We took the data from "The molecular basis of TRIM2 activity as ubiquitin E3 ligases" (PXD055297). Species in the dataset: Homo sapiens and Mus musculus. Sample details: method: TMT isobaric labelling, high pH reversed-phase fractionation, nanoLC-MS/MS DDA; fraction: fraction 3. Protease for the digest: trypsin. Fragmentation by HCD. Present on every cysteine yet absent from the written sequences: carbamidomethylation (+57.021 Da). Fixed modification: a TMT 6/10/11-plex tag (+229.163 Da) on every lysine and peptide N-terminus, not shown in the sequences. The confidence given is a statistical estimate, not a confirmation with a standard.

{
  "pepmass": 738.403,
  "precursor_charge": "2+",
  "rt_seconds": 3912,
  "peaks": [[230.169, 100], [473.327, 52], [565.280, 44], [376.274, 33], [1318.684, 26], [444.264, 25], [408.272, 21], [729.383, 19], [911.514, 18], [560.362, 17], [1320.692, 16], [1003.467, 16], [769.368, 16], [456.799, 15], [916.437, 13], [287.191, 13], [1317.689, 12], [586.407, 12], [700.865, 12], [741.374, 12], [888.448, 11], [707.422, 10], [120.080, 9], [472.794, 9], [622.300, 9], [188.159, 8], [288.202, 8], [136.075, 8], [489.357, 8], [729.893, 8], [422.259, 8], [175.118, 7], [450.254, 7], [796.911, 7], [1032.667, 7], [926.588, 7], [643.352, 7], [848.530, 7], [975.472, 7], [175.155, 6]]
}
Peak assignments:
376.274,y1 +K
473.327,y2 +P
560.362,y3 +S
707.422,y4 +F
911.514,y6 +GF
287.191,b1 +G
450.254,b2 +Y
565.280,b3 +D
622.300,b4 +G
769.368,b5 +F
916.437,b6 +F
1003.467,b7 +S
422.259,a2
741.374,a5
888.448,a6
975.472,a7
120.080,imm(F)
136.075,imm(Y)
230.169,tag ion
Possible peptides: {"GYDGFFSPK": 0.99}
Share of listed intensity explained: 62% | Bonds covered: 8 of 8 | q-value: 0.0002 | Precursor neutral mass: 1474.791 Da